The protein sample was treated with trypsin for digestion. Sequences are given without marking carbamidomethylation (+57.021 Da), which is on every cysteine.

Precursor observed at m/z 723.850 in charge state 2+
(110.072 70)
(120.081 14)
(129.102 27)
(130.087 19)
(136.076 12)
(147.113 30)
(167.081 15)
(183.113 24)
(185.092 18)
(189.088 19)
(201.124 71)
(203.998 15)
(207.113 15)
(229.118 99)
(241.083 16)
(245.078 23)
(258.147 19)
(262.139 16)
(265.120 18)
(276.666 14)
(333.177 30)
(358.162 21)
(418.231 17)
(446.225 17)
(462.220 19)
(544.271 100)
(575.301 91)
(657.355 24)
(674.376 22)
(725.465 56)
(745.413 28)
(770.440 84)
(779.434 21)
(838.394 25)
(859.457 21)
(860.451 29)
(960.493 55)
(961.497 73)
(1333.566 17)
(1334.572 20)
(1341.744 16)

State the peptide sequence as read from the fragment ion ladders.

With m/z 723.850 and charge 2+, the precursor has a neutral mass of 1445.685 Da.

y series, read from the C-terminus, starting from water plus a proton (19.018):
y1 147.113: +128.095 = K
y? 333.177: +186.064 = a gap that fits W, or A + D, or E + G (order open)
y? 462.220: +129.043 = E
y? 575.301: +113.081 = L/I
y? 674.376: +99.075 = V
y? 745.413: +71.037 = A
y? 859.457: +114.044 = N
y? 960.493: +101.036 = T
Subtract the last y ion from the whole peptide (MH+): 486.20 = a stretch that the mass alone does not identify

In the b series, reading runs from the N-terminus and begins at a proton (1.007):
b2 229.118: +228.111 = a gap that fits D + L/I, or E + V, or M + P (order open)
b3 358.162: +129.044 = E

b 358.162 plus y 960.493 differs from the neutral mass plus two protons by 129.04 = E

These steps get as far as [228.111]EETNAVLE[186.064]K, leaving the gaps open. Any L could be I.

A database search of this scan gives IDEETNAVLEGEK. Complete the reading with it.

- ID: calculated 228.111, observed 228.111
- GE: calculated 186.064, observed 186.064
The whole peptide comes to 1445.689 Da, against 1445.685 measured.

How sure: 99%
Interpreted peaks: 147.113 y1, 333.177 y3, 462.220 y4, 575.301 y5, 674.376 y6, 745.413 y7, 859.457 y8, 960.493 y9, 229.118 b2, 358.162 b3, 129.102 y1-18, 130.087 y1-17, 258.147 y2-18, 657.355 y6-17, 201.124 a2, 245.078 internal-DE